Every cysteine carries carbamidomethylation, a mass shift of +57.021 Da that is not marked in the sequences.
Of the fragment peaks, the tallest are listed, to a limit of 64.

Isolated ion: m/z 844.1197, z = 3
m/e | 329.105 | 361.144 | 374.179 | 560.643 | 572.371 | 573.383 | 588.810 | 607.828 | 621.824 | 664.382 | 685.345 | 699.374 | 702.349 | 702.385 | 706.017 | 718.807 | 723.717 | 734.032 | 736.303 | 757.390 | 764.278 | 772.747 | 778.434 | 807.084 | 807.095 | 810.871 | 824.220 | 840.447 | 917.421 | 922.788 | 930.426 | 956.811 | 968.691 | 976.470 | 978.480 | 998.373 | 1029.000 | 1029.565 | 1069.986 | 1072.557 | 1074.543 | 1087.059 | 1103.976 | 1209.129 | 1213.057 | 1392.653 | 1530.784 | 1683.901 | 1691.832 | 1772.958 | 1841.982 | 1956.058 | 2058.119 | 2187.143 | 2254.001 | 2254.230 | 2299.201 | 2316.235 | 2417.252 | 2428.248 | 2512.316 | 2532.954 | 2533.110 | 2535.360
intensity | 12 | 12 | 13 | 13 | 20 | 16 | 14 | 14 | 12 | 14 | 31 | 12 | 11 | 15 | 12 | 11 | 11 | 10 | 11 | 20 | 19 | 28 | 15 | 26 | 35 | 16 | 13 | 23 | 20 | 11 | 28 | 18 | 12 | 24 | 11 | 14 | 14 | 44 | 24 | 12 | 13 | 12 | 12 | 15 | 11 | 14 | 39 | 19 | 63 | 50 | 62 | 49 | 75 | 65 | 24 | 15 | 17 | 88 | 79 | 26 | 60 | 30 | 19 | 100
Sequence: ITEETLAKLQDLAKECDLAGAIK
Match confidence: good, 90%
Modified residues: only the fixed ones
Monoisotopic mass: 2529.3360 Da
Mass error: +0.5 ppm
Share of listed intensity explained: 32%
Backbone bonds with an ion: 9 of 22
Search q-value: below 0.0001
Organism: Escherichia coli
Peak annotations: 2316.235 = y21 | 2417.252 = y22 | 2058.119 = y19 | 2187.143 = y20 | 1772.958 = y16 | 1029.565 = y19++ | 976.470 = y9 | 757.390 = y14-H2O++ | 572.371 = y6 | 1683.901 = b15 | 2299.201 = y21-NH3 | 1209.129 = y22++ | 621.824 = b11++

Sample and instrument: The study's record names Saccharomyces cerevisiae and Escherichia coli str. K-12 substr. W3110. Sample details: extract: newly synthesised protein eluate (amino acid-blocked streptavidin beads). The peptides come from proteins digested with trypsin. The instrument used was Bruker Daltonics timsTOF series.